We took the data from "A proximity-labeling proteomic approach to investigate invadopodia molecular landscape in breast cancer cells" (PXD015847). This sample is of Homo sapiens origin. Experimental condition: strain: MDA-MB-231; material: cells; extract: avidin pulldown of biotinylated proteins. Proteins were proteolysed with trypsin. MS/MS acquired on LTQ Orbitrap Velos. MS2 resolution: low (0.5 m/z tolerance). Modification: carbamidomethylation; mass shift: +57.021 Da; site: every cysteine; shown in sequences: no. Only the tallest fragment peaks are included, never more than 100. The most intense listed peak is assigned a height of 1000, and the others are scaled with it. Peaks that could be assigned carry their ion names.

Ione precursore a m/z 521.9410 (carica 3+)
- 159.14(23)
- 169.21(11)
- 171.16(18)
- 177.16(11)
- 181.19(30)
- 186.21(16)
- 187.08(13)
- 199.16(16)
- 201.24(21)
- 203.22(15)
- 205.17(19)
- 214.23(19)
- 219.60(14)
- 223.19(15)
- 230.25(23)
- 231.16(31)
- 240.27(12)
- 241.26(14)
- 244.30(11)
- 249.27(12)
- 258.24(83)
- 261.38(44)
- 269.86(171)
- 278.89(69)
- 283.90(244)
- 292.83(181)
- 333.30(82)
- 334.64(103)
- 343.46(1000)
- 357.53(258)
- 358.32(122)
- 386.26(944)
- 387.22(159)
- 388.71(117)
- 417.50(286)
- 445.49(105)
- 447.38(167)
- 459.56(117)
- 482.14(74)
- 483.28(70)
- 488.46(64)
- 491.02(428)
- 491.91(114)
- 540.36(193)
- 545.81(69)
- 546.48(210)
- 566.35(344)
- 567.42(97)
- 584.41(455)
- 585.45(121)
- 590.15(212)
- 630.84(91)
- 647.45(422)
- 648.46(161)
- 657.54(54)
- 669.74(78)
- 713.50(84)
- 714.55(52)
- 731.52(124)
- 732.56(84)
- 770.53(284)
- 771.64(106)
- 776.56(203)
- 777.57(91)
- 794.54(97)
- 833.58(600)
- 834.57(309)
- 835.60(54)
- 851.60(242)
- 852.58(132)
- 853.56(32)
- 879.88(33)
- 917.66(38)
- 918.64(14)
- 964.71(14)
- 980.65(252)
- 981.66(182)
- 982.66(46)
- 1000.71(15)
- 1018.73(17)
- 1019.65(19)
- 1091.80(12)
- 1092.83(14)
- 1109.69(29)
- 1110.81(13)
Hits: unassigned
Neutral mass: 1562.801 Da